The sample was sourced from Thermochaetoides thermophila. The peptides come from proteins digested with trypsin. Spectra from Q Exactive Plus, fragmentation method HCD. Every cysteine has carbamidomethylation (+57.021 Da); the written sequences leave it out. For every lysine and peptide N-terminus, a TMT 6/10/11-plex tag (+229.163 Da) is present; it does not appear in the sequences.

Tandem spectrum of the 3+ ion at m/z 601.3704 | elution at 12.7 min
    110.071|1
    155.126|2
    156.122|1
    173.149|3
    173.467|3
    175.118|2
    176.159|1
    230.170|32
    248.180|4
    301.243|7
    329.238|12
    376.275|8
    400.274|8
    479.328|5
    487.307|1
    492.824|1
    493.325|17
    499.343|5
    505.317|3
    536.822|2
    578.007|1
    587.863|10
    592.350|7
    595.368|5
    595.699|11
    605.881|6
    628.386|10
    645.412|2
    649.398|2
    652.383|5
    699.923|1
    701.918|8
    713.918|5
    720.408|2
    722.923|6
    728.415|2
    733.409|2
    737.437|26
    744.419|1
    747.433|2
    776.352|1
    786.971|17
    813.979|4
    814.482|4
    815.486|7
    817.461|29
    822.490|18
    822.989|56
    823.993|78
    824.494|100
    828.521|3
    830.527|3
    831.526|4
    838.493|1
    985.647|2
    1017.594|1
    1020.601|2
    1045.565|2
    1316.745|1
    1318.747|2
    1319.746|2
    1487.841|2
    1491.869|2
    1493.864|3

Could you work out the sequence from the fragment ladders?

At charge 3+, a precursor m/z of 601.3704 gives a neutral mass of 1801.089 Da.

y-ion ladder, read starting at the C-terminus, from H2O plus a proton (19.018):
y1 376.275: +357.257 = K(+229.16)
y2 505.317: +129.042 = E
y3 592.350: +87.033 = S
y4 720.408: +128.058 = Q
y5 817.461: +97.053 = P
Subtracting the last y ion from MH+: 984.64 = a gap that this step does not resolve

b ions, from the N-terminus, starting at a proton (1.007):
b1 329.238: +328.231 = V with the terminal +229.16
b2 400.274: +71.036 = A
b3 499.343: +99.069 = V
b4 628.386: +129.043 = E
b5 985.647: +357.261 = K(+229.16)

Peptide: VAVEKPQSEK | calculated mass: 1801.092 Da.

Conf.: 99%
Fragment annotation: 230.170: tag ion | 817.461: y5 | 737.437: y9^2 | 493.325: b5^2 | 329.238: b1 | 595.699: precursor-NH3^3 | 587.863: y6^2 | 628.386: b4 | 400.274: b2 | 701.918: y8^2 | 376.275: y1 | 301.243: a1 | 592.350: y3 | 605.881: b7^2 | 499.343: b3 | 652.383: y7^2 | 713.918: b9^2 | 595.368: precursor-H2O^3 | 505.317: y2 | 649.398: b8^2 | 985.647: b5 | 720.408: y4 | 487.307: y2-H2O